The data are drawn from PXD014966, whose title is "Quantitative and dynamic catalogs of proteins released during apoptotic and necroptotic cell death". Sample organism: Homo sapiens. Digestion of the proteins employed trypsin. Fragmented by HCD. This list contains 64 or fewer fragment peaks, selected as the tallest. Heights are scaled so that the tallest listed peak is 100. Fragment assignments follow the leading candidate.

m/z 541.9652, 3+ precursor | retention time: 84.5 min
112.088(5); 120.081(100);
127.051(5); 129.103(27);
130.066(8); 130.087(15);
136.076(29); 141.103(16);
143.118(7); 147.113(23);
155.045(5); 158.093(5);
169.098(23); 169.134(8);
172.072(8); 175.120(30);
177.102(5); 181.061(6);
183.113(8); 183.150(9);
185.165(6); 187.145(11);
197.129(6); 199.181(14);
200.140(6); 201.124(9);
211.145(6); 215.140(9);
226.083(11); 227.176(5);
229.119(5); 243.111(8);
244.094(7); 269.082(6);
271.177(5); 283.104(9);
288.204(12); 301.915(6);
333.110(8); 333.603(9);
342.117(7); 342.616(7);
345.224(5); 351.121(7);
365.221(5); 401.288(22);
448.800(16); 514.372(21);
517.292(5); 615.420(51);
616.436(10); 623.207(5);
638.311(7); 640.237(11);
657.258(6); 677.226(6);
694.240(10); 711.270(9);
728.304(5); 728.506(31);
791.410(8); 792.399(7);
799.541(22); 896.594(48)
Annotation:
112.088: Imm-R-NH3
155.045: b2-NH3
158.093: y1-NH3
172.072: b2
175.120: y1
243.111: internal-ANG
271.177: y2-NH3
283.104: b3-H2O
288.204: y2
401.288: y3
448.800: y8(2+)
514.372: y4
615.420: y5
640.237: b7-NH3
657.258: b7
711.270: b8-NH3
728.304: b8
728.506: y6
799.541: y7
896.594: y8
Best match: GNENANGAPAITLLIR
Chance of being right: 99%
Other candidates: none in contention
Formula: C69H118N22O23
Monoisotopic mass: 1622.8740 Da
Error: -0.2 ppm
Explained intensity: 40%
Cleavages seen: 10 of 15
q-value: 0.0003
Protein: FACT complex subunit SPT16 (SUPT16H, Q9Y5B9)
Measured neutral mass: 1622.874 Da